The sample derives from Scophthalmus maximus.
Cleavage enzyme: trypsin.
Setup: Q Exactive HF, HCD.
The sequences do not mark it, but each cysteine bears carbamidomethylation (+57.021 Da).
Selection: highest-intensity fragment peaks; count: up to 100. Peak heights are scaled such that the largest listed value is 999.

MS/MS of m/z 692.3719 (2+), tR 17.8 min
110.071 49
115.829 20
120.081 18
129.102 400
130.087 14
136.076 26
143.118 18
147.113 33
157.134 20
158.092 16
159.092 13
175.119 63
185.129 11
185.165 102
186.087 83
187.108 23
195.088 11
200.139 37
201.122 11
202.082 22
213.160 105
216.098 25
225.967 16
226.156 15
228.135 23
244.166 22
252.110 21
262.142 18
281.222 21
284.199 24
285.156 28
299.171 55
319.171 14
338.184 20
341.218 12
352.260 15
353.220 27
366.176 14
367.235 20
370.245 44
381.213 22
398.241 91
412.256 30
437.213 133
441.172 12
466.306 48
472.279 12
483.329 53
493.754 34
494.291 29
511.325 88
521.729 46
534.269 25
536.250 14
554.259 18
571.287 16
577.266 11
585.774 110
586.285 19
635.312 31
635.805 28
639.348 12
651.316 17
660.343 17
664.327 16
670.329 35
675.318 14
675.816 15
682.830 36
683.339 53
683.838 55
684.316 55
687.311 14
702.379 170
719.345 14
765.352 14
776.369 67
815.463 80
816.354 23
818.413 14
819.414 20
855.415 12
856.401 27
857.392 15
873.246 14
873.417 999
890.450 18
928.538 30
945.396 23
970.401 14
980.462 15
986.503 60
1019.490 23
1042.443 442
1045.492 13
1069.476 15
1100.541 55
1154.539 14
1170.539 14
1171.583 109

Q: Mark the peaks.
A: [(873.42, "y9"), (437.21, "y9²⁺"), (1171.58, "y12"), (213.16, "b2"), (185.17, "a2"), (398.24, "b4"), (511.33, "b5"), (186.09, "internal AN"), (776.37, "y8"), (175.12, "y1"), (986.50, "y10"), (1100.54, "y11"), (299.17, "internal ANL"), (483.33, "a5"), (370.25, "a4"), (200.14, "internal NL-CO"), (493.75, "y10²⁺"), (285.16, "internal VAN"), (856.40, "y9-NH3"), (216.10, "internal QS"), (534.27, "y5"), (284.20, "b3"), (228.14, "internal NL"), (381.21, "b4-NH3"), (158.09, "y1-NH3"), (319.17, "y3"), (719.35, "y7"), (855.42, "y9-H2O")]

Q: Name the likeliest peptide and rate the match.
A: LVANLPGGQSQSGR - secure, 99%